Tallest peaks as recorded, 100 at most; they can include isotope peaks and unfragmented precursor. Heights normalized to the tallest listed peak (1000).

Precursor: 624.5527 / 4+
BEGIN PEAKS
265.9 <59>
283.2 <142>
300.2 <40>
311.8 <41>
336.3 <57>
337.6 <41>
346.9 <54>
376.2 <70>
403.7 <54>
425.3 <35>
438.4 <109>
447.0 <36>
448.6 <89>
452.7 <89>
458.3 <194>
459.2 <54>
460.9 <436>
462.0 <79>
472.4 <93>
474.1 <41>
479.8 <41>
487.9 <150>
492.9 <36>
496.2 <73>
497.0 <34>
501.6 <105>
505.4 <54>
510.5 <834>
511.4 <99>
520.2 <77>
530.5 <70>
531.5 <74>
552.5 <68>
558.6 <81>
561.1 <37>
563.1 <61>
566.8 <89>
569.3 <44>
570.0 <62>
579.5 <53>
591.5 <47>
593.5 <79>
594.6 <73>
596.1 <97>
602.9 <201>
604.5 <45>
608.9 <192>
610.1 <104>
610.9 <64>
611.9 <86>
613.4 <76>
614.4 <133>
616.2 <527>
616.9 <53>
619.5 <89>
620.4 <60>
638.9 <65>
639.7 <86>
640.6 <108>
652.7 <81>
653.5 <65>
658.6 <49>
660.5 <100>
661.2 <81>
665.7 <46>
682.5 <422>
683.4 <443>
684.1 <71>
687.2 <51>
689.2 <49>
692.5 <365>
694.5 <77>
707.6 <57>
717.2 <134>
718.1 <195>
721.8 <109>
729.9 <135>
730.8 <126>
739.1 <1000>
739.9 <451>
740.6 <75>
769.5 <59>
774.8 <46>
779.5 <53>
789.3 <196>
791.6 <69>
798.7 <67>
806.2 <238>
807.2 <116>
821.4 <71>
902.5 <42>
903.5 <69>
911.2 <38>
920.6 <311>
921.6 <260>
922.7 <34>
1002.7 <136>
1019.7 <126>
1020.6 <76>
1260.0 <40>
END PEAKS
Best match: unassigned
Precursor neutral mass: 2494.182 Da

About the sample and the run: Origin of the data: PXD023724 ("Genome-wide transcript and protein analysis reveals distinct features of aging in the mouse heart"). Taxon: Mus musculus. Sample details: strain: Diversity Outbred; material: heart; mixed in run: 10 mice of ages 6, 12 and 18 months, both sexes. The protease used was trypsin. For these measurements the instrument was Orbitrap Fusion and fragmentation was done by CID. Low-resolution MS/MS; allow 0.5 m/z on fragment masses.